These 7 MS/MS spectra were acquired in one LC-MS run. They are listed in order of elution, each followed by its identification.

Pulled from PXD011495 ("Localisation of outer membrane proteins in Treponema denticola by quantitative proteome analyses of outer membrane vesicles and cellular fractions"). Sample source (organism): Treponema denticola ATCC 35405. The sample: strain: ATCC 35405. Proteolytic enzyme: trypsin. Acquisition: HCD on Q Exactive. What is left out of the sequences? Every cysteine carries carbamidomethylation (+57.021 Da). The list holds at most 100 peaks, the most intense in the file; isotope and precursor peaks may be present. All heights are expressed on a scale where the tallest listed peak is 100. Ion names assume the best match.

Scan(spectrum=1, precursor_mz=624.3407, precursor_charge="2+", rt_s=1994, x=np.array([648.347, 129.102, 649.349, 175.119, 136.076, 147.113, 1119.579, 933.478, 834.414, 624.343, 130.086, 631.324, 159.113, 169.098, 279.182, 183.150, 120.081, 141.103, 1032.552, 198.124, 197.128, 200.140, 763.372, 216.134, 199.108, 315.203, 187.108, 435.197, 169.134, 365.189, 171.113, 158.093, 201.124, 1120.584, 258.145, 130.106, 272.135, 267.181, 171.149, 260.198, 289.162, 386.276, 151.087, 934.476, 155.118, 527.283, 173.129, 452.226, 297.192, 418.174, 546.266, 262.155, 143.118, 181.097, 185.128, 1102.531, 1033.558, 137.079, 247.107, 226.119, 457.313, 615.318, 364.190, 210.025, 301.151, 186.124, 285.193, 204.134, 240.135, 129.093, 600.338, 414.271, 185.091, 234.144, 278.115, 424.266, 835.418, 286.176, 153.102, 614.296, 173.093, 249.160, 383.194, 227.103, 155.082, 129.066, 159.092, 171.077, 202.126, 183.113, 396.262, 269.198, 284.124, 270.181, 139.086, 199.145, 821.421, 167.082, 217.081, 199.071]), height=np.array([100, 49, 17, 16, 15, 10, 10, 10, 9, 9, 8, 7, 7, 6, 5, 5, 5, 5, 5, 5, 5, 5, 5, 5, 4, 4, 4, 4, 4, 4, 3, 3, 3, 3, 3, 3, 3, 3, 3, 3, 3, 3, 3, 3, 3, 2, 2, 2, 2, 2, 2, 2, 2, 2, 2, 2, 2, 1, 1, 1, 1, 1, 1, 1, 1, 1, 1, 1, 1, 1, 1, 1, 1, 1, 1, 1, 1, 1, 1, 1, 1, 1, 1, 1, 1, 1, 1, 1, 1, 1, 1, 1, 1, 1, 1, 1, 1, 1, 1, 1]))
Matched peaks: y1 175.12; y2 289.16; y3 452.23; y5 648.35; y6 763.37; y7 834.41; y8 933.48; y9 1032.55; y10 1119.58; b2 216.13; b3 315.20; b4 414.27; b6 600.34; y1-NH3 158.09; y2-NH3 272.14; y3-NH3 435.20; y5-NH3 631.32; b2-H2O 198.12; b2-NH3 199.11; b3-H2O 297.19; b4-H2O 396.26; a4 386.28; prec^2 624.34; int VA-CO 143.12; int SV-CO 159.11; int SV-H2O 169.10; int PV-CO 169.13; int VA 171.11; int VV-CO 171.15; int SV 187.11; int PV 197.13; int VV 199.15; int VVA 270.18; int YN 278.12; int ADP 284.12; int SVV 286.18; int VADP 383.19; Imm-Y 136.08; Imm-Y iso1 137.08; y5 iso1 649.35; y7 iso1 835.42; y8 iso1 934.48; y9 iso1 1033.56; y10 iso1 1120.58
Proposed peptide: KSVVADPVYNR
Conf.: 99%

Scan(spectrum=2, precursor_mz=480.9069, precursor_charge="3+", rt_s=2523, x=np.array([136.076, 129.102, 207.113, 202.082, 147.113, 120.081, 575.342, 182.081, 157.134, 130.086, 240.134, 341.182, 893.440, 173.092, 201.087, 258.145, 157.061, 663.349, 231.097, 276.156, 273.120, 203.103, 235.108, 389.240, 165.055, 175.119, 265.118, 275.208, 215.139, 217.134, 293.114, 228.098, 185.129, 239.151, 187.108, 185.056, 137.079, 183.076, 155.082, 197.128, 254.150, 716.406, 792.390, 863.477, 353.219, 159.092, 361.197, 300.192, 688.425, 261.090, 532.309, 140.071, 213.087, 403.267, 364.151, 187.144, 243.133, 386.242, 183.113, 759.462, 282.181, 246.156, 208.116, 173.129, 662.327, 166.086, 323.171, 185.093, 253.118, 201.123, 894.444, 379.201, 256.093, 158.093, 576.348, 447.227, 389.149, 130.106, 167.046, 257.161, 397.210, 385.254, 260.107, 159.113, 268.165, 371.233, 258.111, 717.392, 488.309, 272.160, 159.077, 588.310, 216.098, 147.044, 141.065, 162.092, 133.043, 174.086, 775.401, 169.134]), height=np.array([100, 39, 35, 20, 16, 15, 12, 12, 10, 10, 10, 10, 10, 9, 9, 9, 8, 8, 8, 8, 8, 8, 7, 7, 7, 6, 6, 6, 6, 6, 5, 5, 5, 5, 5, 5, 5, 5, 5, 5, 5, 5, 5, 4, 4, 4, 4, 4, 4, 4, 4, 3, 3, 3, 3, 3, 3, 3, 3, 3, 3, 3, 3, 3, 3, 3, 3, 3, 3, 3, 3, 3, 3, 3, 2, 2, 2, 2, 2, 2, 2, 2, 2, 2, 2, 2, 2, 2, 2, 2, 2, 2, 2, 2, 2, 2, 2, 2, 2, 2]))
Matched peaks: y1 147.11; y2 275.21; y3 403.27; y4 532.31; y5 663.35; y6 792.39; y7 893.44; y7^2 447.23; b2 235.11; b3 364.15; y1-H2O 129.10; y1-NH3 130.09; y3-H2O 385.25; y3-NH3 386.24; y4-NH3^2 258.15; y5-H2O^2 323.17; a2 207.11; int MEQ 389.15; Imm-Y 136.08; y1-H2O iso1 130.11; Imm-Y iso1 137.08; a2 iso1 208.12; y7 iso1 894.44
Proposed peptide: AYEALTEMEQKK
Conf.: 99%
Further peaks fit a co-eluting peptide: SNAISVIEK, charge 2, m/z 480.77; its peaks: b2 202.08; b3 273.12; y2 276.16; y3 389.24; y4 488.31; y5 575.34; y6 688.43; y7 759.46

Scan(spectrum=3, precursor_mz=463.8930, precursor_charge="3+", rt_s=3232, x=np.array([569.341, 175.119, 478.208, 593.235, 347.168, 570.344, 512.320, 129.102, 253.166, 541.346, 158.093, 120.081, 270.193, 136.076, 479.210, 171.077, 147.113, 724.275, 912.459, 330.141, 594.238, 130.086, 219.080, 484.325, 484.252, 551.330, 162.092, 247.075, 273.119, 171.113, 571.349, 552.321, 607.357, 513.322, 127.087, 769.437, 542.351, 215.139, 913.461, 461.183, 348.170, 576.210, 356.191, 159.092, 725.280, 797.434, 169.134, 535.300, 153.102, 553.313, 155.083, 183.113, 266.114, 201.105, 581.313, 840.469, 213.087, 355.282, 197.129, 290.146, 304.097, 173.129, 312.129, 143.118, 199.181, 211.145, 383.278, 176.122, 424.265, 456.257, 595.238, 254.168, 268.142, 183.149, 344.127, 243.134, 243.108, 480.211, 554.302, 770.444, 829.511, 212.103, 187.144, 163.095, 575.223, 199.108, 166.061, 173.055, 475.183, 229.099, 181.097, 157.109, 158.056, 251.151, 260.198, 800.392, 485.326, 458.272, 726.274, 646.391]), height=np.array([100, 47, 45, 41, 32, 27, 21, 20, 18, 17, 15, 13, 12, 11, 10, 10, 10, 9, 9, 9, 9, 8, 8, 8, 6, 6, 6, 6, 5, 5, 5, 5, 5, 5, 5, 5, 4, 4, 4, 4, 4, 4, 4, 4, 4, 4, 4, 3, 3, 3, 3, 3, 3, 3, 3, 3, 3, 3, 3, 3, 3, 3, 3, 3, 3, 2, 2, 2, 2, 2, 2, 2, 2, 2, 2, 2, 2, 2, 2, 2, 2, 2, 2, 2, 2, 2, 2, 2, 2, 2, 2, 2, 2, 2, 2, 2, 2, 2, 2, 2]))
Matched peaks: y1 175.12; y2 290.15; y3 347.17; y4 478.21; y5 593.24; y6 724.28; b2 270.19; b3 383.28; b4 512.32; b5 569.34; b7 797.43; b8 912.46; y1-H2O 157.11; y1-NH3 158.09; y2-NH3 273.12; y3-NH3 330.14; y4-NH3 461.18; y5-H2O 575.22; y5-NH3 576.21; b2-NH3 253.17; b2-NH3^2 127.09; b5-H2O 551.33; a3 355.28; a4 484.33; a5 541.35; a7 769.44; int GP 155.08; int GD 173.06; int PM-CO 201.11; int IE-CO 215.14; int MD-CO 219.08; int PM 229.10; int IE 243.13; int MD 247.08; int DMG 304.10; int PMD 344.13; int RIEG 456.26; y1 iso1 176.12; b2-NH3 iso1 254.17; y3 iso1 348.17; y4 iso1 479.21; y4 iso2 480.21; a4 iso1 485.33; b4 iso1 513.32; a5 iso1 542.35; b5 iso1 570.34; b5 iso2 571.35; y5 iso1 594.24; y5 iso2 595.24; y6 iso1 725.28; a7 iso1 770.44; b8 iso1 913.46
Proposed peptide: LRIEGPMDMGDR
Conf.: 99%

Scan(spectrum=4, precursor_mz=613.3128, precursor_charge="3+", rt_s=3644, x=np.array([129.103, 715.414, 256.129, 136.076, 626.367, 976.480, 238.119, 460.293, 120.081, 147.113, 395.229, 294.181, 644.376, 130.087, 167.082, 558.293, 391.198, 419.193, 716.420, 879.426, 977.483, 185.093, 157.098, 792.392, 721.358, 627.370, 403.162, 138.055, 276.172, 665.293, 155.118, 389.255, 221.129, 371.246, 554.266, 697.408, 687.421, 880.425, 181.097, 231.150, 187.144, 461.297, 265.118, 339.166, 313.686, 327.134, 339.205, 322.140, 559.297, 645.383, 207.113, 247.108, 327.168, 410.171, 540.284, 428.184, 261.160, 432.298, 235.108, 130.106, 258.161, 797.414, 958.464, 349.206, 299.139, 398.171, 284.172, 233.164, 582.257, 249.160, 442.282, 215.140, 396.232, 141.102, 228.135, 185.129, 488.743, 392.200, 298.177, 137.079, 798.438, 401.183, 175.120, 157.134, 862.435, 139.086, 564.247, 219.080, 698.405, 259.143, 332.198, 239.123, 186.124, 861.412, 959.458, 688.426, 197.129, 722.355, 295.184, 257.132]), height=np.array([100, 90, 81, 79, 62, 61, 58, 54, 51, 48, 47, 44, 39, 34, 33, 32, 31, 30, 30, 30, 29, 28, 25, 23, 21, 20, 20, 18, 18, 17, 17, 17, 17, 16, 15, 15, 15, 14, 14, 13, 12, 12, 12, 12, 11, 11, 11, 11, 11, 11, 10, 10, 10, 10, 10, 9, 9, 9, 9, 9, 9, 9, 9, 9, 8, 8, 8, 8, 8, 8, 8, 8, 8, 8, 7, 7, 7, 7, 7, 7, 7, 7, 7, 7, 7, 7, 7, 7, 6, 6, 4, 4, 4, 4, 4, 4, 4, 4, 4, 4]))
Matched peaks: y1 147.11; y2 294.18; y3 395.23; y4 558.29; y5 721.36; y6 792.39; y7 879.43; y8 976.48; y8^2 488.74; b2 276.17; b3 389.26; b4 460.29; b6 644.38; b7 715.41; y1-H2O 129.10; y1-NH3 130.09; y4-H2O 540.28; y7-H2O 861.41; y8-H2O 958.46; b2-H2O 258.16; b2-NH3 259.14; b3-H2O 371.25; b3-H2O^2 186.12; b4-H2O 442.28; b6-H2O 626.37; b6-H2O^2 313.69; b7-H2O 697.41; b7-H2O^2 349.21; a4 432.30; a7 687.42; int PS-CO 157.10; int IA-CO 157.13; int PS-H2O 167.08; int PS 185.09; int IA 185.13; int AY-CO 207.11; int AM[+15.9949] 219.08; int FI-CO 233.16; int AY 235.11; int APS-H2O 238.12; int YT-H2O 247.11; int APS 256.13; int FI 261.16; int YT 265.12; int YY-CO 299.14; int SAY 322.14; int YY 327.13; int APSA 327.17; int FIA 332.20; int AYY 398.17; int PSAM[+15.9949] 403.16; int YYT-H2O 410.17; int PSAY 419.19; int YYT 428.18; int PSAYY 582.26; Imm-F 120.08; Imm-Y 136.08; y1-H2O iso1 130.11; Imm-Y iso1 137.08; int APS-H2O iso1 239.12; int APS iso1 257.13; y2 iso1 295.18; y3 iso1 396.23; b4 iso1 461.30; y4 iso1 559.30; b6-H2O iso1 627.37; b6 iso1 645.38; a7 iso1 688.43; b7-H2O iso1 698.41; b7 iso1 716.42; y5 iso1 722.36; y7 iso1 880.43; y8 iso1 977.48
Proposed peptide: KFIAPSAM[+15.9949]PSAYYTFK
Conf.: 99%

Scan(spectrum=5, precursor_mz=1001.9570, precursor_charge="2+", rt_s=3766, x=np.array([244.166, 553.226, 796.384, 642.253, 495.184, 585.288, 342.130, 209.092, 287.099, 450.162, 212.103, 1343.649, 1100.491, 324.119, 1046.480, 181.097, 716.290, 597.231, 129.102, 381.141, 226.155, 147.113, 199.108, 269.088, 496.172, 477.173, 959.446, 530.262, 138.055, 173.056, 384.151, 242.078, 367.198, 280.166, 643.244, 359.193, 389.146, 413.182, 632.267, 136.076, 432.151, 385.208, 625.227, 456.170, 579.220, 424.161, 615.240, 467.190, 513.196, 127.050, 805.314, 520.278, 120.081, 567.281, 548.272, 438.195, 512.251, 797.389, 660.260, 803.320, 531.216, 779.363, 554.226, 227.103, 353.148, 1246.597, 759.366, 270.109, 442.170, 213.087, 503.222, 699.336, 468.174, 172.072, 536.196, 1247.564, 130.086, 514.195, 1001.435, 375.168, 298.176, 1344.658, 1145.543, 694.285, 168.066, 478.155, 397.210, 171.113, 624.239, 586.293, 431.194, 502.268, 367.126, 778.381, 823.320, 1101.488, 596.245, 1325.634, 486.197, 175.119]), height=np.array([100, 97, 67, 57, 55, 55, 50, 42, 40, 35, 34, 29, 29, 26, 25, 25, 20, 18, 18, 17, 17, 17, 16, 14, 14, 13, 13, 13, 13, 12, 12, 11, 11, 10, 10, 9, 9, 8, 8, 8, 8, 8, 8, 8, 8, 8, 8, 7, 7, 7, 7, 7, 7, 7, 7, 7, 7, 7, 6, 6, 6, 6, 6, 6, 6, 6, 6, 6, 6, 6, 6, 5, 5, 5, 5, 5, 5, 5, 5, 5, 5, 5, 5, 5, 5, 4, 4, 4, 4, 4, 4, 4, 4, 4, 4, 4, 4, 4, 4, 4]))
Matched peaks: y1 147.11; y2 244.17; y3 359.19; y5 585.29; y6 699.34; y7 796.38; y8 959.45; y9 1046.48; y10 1145.54; y11 1246.60; y12 1343.65; b2 227.10; b3 342.13; b5 513.20; b6 660.26; y1-H2O 129.10; y1-NH3 130.09; y2-H2O 226.16; y5-H2O 567.28; y7-H2O 778.38; y7-NH3 779.36; y12-H2O 1325.63; b2-H2O 209.09; b3-H2O 324.12; b4-H2O 381.14; b5-H2O 495.18; b5-NH3 496.17; b6-H2O 642.25; a2 199.11; a6 632.27; int GN 172.07; int DG 173.06; int PN 212.10; int PD 213.09; int PDG 270.11; int PTV-H2O 280.17; int DGN 287.10; int PTV 298.18; int YPN 375.17; int PDGN 384.15; int PTVS 385.21; int NPED 456.17; int PDGNF 531.22; int PTVSY 548.27; int PNPED 553.23; Imm-F 120.08; Imm-Y 136.08; b5 iso1 514.20; int PNPED iso1 554.23; y5 iso1 586.29; y7 iso1 797.39; y12 iso1 1344.66
Proposed peptide: EPDGNFPTVSYPNPEDPK
Conf.: 99%

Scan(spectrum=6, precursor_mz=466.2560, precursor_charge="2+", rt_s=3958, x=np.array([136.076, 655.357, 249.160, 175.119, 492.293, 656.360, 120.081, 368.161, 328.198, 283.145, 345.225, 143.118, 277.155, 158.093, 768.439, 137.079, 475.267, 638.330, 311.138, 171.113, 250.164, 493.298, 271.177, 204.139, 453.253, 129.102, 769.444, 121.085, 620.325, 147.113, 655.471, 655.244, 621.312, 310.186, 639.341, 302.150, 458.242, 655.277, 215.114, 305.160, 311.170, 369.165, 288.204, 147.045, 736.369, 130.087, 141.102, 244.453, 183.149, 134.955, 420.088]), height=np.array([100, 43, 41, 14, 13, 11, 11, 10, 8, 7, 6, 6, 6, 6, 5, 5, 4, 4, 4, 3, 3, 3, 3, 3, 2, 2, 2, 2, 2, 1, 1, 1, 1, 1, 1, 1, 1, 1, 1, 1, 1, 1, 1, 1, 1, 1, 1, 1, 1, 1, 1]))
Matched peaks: y1 175.12; y2 288.20; y3 345.23; y4 492.29; y5 655.36; y6 768.44; b2 277.16; y1-NH3 158.09; y2-NH3 271.18; y3-NH3 328.20; y4-NH3 475.27; y5-NH3 638.33; a2 249.16; int GI-CO 143.12; int GI 171.11; int YF-CO 283.15; int YF 311.14; int YFG 368.16; Imm-F 120.08; Imm-Y 136.08; Imm-F iso1 121.09; Imm-Y iso1 137.08; a2 iso1 250.16; int YFG iso1 369.17; y4 iso1 493.30; y5 iso1 656.36; y6 iso1 769.44
Proposed peptide: YIYFGIR
Conf.: 99%

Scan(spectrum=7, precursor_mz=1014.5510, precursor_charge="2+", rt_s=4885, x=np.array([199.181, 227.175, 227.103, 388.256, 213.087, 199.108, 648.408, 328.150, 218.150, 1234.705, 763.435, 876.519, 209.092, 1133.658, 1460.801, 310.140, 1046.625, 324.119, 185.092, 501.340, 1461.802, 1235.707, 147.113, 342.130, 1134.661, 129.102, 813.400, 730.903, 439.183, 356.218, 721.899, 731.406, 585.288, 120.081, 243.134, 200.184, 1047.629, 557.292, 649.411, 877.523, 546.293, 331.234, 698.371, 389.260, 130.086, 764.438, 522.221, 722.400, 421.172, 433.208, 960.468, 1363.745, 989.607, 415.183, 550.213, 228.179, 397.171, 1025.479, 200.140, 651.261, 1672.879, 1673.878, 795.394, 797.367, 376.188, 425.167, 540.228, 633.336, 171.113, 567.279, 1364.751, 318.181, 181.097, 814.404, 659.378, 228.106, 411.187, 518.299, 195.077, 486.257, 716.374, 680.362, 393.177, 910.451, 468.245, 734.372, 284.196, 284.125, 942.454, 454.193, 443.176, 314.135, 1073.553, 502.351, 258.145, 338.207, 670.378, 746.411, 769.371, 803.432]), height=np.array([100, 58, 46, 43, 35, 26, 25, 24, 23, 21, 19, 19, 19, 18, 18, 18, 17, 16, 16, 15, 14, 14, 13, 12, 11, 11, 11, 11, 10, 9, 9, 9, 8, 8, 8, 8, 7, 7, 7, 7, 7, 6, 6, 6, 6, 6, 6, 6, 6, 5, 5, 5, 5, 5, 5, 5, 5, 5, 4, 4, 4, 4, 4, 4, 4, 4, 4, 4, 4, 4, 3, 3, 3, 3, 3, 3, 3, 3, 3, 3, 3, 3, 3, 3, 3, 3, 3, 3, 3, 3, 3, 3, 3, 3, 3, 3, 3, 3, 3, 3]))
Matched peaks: y1 147.11; y2 218.15; y3 331.23; y4 388.26; y5 501.34; y6 648.41; y7 763.44; y8 876.52; y9 989.61; y10 1046.63; y11 1133.66; y12 1234.71; y13 1363.75; y14 1460.80; y14^2 730.90; y16 1672.88; b2 227.18; b3 356.22; y1-H2O 129.10; y1-NH3 130.09; y2-H2O 200.14; y7-NH3 746.41; y14-H2O^2 721.90; b3-H2O 338.21; a2 199.18; int GL 171.11; int PD-CO 185.09; int EP-CO 199.11; int EP-H2O 209.09; int PD 213.09; int EP 227.10; int IE 243.13; int SGL 258.15; int GLL 284.20; int PDP 310.14; int FIG 318.18; int EPD-H2O 324.12; int PET 328.15; int EPD 342.13; int LDF 376.19; int PETS 415.18; int DFIG 433.21; int EPDP 439.18; int DPET 443.18; int PDPET 540.23; int PETSGL 585.29; Imm-F 120.08; a2 iso1 200.18; int EP iso1 228.11; b2 iso1 228.18; y4 iso1 389.26; y6 iso1 649.41; y14-H2O^2 iso1 722.40; y14^2 iso1 731.41; y7 iso1 764.44; y8 iso1 877.52; y10 iso1 1047.63; y11 iso1 1134.66; y12 iso1 1235.71; y13 iso1 1364.75; y14 iso1 1461.80; y16 iso1 1673.88
Proposed peptide: LIEPDPETSGLLDFIGLAK
Conf.: 99%